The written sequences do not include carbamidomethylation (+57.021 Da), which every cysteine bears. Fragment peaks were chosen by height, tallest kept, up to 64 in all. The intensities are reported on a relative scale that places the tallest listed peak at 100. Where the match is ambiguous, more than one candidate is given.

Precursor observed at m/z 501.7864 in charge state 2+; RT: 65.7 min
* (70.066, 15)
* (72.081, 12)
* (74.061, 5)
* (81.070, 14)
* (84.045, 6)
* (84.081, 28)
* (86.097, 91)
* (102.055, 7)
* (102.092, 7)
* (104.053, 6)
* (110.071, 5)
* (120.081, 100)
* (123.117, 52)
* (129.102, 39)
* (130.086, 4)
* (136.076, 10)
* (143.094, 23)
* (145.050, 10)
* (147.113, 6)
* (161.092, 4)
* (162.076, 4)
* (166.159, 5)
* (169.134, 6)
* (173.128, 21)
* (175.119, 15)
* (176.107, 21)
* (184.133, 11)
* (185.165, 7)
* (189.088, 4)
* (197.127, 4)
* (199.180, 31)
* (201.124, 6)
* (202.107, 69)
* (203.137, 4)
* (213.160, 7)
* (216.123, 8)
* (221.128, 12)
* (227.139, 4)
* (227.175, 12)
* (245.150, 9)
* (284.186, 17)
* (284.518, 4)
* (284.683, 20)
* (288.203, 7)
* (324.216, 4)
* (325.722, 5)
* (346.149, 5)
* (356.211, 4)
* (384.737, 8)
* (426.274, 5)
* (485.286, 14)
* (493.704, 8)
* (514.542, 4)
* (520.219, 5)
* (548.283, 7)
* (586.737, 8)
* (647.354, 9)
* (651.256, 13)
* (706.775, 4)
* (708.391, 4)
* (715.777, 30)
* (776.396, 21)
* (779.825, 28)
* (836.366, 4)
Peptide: LLEVMELR (high)
Chemical formula: C44H79N11O13S
Calculated monoisotopic mass: 1001.5580 Da
Matched intensity: 24%
Bonds covered: 5 of 7
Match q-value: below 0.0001
From protein: histidine--tRNA ligase (HISRS, D7G621)
Location: 354-361
Organism: Ectocarpus siliculosus
Neutral mass: 1001.558 Da
Stretches of unproven order: M5-E6
Peak assignments:
immonium V: 72.081
immonium E-18: 84.045
immonium L/I: 86.097
immonium E: 102.055
immonium M: 104.053
y1: 175.119
a2: 199.180
b2: 227.175
y2: 288.203
y4: 548.283
y5: 647.354
y6: 776.396

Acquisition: Sample organism: Ectocarpus siliculosus. Recorded for this sample: strain: Ec32; material: histones from isolated nuclei; extract: acid-extracted histones, SDS-PAGE gel band, protease digest. Digest: trypsin. The instrument in this experiment was Q Exactive HF-X; ions were fragmented by HCD.